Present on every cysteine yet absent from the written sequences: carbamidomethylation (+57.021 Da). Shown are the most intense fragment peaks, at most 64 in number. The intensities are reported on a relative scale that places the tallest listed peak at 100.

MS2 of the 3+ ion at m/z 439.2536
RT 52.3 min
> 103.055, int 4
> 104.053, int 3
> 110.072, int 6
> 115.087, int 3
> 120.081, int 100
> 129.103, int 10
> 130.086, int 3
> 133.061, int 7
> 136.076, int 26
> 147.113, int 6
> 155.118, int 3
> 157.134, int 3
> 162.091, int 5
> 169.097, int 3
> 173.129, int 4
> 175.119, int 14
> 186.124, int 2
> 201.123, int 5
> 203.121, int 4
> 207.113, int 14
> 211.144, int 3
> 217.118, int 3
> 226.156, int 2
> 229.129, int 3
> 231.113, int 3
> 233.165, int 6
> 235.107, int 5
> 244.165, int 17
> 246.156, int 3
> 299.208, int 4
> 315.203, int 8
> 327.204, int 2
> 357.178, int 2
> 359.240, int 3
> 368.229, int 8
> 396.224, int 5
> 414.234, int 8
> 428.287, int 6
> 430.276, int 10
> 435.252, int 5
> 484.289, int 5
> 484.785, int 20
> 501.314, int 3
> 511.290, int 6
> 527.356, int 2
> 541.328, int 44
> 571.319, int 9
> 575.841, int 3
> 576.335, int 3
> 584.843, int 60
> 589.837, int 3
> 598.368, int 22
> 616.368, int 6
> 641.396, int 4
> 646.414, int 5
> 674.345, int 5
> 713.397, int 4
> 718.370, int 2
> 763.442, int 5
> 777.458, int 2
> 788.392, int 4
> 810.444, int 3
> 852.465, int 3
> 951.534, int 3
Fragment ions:
y1 175.119
y2 246.156
y3 359.240
y4 430.276
y5 501.314
y6 598.368
y7 713.397
y8 2+ 435.252
y9 2+ 484.785
y10 2+ 541.328
y11 2+ 584.843
b2 235.107
b11 2+ 571.319
y2-NH3 229.129
y5-NH3 484.289
y8-NH3 852.465
y9-NH3 951.534
y11-H2O 2+ 575.841
y11-NH3 2+ 576.335
a2 207.113
PA internal 169.097
SI-CO internal 173.129
SI internal 201.123
AALA internal 327.204
imm F 120.081
Best match: FSIVRDPAALAR (confidence 99%)
PTMs: none | Calculated mass: 1314.7408 Da | Mass error: -1.4 ppm | Intensity explained: 63% | Residues the ladder does not order: none

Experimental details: Sample from Homo sapiens. Recorded for this sample: material: lung tissue; clinical group: adjacent non-malignant lung tissue; method: nanoLC-MS/MS, Q Exactive Plus, data-dependent, label-free. How were the ions fragmented? By HCD.